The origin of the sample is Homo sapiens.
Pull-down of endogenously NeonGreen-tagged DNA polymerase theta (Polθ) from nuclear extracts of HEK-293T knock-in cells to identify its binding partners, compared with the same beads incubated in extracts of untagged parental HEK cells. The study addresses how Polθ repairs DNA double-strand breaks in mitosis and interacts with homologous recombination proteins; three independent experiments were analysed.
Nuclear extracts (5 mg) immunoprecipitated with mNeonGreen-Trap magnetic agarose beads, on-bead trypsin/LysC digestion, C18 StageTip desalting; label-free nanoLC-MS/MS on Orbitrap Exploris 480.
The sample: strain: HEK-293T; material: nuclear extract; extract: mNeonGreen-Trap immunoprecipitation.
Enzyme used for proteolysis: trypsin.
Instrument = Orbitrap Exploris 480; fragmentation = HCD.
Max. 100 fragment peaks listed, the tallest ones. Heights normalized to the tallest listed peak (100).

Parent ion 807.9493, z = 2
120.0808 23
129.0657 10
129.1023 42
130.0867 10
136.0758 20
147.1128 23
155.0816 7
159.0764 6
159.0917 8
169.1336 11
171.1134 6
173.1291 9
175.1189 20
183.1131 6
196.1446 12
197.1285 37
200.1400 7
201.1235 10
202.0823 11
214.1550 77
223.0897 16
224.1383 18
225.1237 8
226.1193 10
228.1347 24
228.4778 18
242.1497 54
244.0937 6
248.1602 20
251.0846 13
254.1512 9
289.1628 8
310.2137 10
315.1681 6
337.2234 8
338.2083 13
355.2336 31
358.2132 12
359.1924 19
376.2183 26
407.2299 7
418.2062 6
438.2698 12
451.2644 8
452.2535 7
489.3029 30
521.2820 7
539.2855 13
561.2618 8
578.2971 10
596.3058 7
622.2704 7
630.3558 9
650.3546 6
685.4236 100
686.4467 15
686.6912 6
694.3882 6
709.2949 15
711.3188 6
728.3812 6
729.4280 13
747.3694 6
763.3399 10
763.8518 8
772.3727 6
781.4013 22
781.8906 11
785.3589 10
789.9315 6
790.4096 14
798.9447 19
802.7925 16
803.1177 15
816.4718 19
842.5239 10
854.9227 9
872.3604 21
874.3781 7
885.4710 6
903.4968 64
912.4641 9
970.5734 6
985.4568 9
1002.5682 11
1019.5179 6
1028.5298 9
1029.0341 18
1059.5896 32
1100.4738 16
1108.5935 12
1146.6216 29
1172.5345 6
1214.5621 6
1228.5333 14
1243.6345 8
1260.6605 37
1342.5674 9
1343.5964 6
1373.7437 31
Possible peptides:
#1 QLLNSGVSMPVIQTK [very high, 99%]
Modifications: none | Formula: C70H123N19O22S | Calculated monoisotopic mass: 1613.8811 Da | Mass error: +1.8 ppm | Share of listed intensity explained: 58% | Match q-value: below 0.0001 | Protein: Nucleolus and neural progenitor protein (NEPRO, Q6NW34) | Residues: 505-519 | Species: Homo sapiens | Precursor neutral mass: 1613.884 Da | Residues the ladder does not order: Q1-L2, P10-V11
Identified fragments: 129.10 (y(1)-H2O), 130.09 (y(1)-NH3), 147.11 (y(1)), 169.13 (internal PV-CO), 197.13 (internal PV), 200.14 (internal LN-CO), 202.08 (internal NS), 214.16 (a(2)), 224.14 (b(2)-H2O), 225.12 (b(2)-NH3), 228.13 (internal LN), 242.15 (b(2)), 248.16 (y(2)), 310.21 (internal PVI), 315.17 (internal LNS), 337.22 (b(3)-H2O), 338.21 (b(3)-NH3), 355.23 (b(3)), 359.19 (y(3)-NH3), 376.22 (y(3)), 438.27 (internal PVIQ), 451.26 (b(4)-H2O), 452.25 (y(8)^2+), 489.30 (y(4)), 539.29 (b(5)-NH3), 596.31 (b(6)-NH3), 685.42 (y(6)), 694.39 (b(7)-H2O), 798.94 (precursor-H2O^2+), 816.47 (y(7)), 903.50 (y(8)), 912.46 (b(9)-H2O), 1002.57 (y(9)), 1059.59 (y(10)), 1146.62 (y(11)), 1243.63 (y(12)-NH3), 1260.66 (y(12)), 1373.74 (y(13))